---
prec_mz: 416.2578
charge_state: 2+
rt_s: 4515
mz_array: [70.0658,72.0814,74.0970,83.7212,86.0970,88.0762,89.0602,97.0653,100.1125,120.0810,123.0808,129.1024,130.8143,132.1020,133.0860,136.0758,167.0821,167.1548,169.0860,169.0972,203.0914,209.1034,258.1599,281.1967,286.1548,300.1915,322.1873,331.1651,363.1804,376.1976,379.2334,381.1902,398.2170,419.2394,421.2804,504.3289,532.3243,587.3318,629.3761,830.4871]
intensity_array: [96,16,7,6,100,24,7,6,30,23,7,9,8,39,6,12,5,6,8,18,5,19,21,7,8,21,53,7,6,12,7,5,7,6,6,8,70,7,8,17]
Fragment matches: 132.1020: y1 +L; 300.1915: y3 +PA; 209.1034: b2 +AH; 322.1873: b3 +L; 419.2394: b4 +P; 532.3243: b5 +L; 629.3761: b6 +P; 504.3289: a5; 169.0972: PA internal; 379.2334: PLPA internal; 421.2804: LPLP internal; 70.0658: P immonium; 86.0970: L/I immonium
Best match: AHLPLPAL
Chance of being right: 98%
Alternatives: n/a
Formula: C40H66N10O9
Precursor error: -0.5 ppm
Explained intensity: 61%
Cleavages seen: 6 of 7
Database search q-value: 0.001
Source protein: 1-phosphatidylinositol 4,5-bisphosphate phosphodiesterase eta-1 (PLCH1, Q4KWH8)
Observed mass: 830.501 Da
Order taken from the database: A1-H2

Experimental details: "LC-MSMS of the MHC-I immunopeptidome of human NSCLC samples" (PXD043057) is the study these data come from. Sampled organism(s): Homo sapiens. The sample: material: lung tumor tissue; clinical group: non-small cell lung carcinoma; extract: MHC class I immunoprecipitation (W6/32), eluted peptides. Digestion protocol: none (no protease). Note that the instrument was orbitrap.